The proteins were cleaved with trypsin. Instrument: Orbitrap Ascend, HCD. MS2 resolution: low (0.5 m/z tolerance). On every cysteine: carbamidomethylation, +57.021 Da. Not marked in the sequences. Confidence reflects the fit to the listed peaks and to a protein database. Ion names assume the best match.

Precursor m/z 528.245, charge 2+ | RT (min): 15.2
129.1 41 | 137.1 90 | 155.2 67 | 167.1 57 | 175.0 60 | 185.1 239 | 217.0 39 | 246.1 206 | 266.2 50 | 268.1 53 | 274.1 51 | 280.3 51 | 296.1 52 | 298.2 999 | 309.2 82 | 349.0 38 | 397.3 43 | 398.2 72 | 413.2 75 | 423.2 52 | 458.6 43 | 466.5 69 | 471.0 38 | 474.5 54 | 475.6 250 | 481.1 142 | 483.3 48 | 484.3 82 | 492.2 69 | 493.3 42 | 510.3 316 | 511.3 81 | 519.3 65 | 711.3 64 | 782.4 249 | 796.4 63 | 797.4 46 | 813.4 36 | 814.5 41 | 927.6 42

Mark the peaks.
137.1 is y1-H2O, 155.2 is y1, 246.1 is a2, 274.1 is b2, 309.2 is y3, 423.2 is y4, 519.3 is prec-H2O²⁺, 711.3 is y6, 782.4 is y7

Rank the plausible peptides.
CIACQNPGK[Label:13C(6)15N(2)]
How sure: 99%